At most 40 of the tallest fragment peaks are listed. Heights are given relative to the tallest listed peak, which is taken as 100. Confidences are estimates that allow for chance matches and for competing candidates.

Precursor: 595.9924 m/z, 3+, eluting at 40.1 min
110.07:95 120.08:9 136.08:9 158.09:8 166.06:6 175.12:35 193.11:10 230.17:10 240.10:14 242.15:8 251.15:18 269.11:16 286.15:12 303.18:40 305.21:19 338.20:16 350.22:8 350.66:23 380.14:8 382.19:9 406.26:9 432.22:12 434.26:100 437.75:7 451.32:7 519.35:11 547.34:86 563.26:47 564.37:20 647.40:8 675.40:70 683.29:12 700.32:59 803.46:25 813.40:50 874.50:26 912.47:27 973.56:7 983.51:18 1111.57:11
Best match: [+304.2071]-ELQQAVLHMEQR
Confidence in the match: 99%
Chemical formula: C70[13C]7H129N21[15N]2O23S
Precursor error: +1.4 ppm
Share of listed intensity explained: 88%
Bonds covered: 11 of 11
Protein: Nucleobindin-1 (NUCB1, Q02818)
Protein positions: 388-399
Taxon: Homo sapiens
Neutral mass: 1784.955 Da
Order not shown by the fragments: none
Ion assignments:
110.07 95 imm(H)
120.08 9 none
136.08 9 none
158.09 8 y1-NH3
166.06 6 none
175.12 35 y1
193.11 10 none
230.17 10 none
240.10 14 none
242.15 8 internal LQ
251.15 18 internal LH
269.11 16 internal HM
286.15 12 y2-NH3
303.18 40 y2
305.21 19 cleaved tag
338.20 16 none
350.22 8 internal VLH
350.66 23 y5++
380.14 8 none
382.19 9 internal LHM
406.26 9 a1
432.22 12 y3
434.26 100 b1
437.75 7 none
451.32 7 none
519.35 11 a2
547.34 86 b2
563.26 47 y4
564.37 20 none
647.40 8 a3
675.40 70 b3
683.29 12 y5-NH3
700.32 59 y5
803.46 25 b4
813.40 50 y6
874.50 26 b5
912.47 27 y7
973.56 7 b6
983.51 18 y8
1111.57 11 y9

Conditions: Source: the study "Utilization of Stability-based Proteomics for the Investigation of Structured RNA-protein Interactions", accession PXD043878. Sample from Homo sapiens. Conditions of this sample: strain: LNCaP; material: nuclear lysate. Protease: trypsin. Instrument: Orbitrap Exploris 480; fragmentation: HCD.